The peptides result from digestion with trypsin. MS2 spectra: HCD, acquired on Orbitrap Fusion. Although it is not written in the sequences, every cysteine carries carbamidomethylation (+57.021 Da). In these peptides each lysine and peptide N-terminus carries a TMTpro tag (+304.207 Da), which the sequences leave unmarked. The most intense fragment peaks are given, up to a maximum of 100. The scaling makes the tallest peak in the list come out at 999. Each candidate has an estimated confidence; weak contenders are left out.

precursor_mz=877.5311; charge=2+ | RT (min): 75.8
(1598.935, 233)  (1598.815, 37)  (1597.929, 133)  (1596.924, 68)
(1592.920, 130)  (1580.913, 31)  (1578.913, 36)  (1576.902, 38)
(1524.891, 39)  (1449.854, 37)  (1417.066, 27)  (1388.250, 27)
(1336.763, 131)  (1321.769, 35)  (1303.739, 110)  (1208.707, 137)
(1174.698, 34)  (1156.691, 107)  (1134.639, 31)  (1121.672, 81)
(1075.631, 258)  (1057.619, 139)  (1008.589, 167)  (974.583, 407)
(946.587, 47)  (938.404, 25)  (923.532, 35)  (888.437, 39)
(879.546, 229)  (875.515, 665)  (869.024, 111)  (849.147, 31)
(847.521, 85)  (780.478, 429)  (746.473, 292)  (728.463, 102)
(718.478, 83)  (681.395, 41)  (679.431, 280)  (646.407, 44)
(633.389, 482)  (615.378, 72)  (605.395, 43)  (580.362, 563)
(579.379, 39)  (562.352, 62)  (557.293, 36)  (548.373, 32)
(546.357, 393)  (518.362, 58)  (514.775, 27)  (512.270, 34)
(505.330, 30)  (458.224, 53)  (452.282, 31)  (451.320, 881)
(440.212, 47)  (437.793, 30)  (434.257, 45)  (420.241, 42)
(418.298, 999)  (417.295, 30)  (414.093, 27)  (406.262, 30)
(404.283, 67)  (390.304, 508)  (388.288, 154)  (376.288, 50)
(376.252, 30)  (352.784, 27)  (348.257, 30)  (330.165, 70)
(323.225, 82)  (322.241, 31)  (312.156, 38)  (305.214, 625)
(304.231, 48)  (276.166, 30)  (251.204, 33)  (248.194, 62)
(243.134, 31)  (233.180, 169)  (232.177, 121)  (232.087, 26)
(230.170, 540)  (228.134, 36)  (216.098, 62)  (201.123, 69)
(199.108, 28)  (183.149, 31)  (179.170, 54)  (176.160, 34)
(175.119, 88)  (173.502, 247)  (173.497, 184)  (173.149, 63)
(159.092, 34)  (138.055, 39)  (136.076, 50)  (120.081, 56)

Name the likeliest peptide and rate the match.
IQSLEVTVEK [99%]

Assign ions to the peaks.
201.12 = internal SL; 216.10 = internal QS; 243.13 = internal LE; 305.21 = intact tag; 312.16 = internal SLE-H2O; 330.17 = internal SLE; 390.30 = a(1)+; 418.30 = b(1)+; 451.32 = y(1)+; 458.22 = internal QSLE; 518.36 = a(2)+; 546.36 = b(2)+; 562.35 = y(2)-H2O+; 580.36 = y(2)+; 605.40 = a(3)+; 615.38 = b(3)-H2O+; 633.39 = b(3)+; 679.43 = y(3)+; 718.48 = a(4)+; 728.46 = b(4)-H2O+; 746.47 = b(4)+; 780.48 = y(4)+; 847.52 = a(5)+; 869.02 = p-NH3++; 875.52 = b(5)+; 879.55 = y(5)+; 946.59 = a(6)+; 974.58 = b(6)+; 1008.59 = y(6)+; 1057.62 = b(7)-H2O+; 1075.63 = b(7)+; 1121.67 = y(7)+; 1156.69 = b(8)-H2O+; 1174.70 = b(8)+; 1208.71 = y(8)+; 1303.74 = b(9)+; 1336.76 = y(9)+

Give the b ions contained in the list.
b1, b2, b3, b4, b5, b6, b7, b8 and b9.

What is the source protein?
TBC1 domain family member 1 (Tbc1d1, A0A8I5ZMX5), residues 1197 to 1206 (other genes whose proteins hold it: 1).

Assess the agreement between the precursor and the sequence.
The calculated m/z is 877.5314, so the error is -0.3 ppm.

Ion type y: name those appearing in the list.
y1, y2, y3, y4, y5, y6, y7, y8 and y9.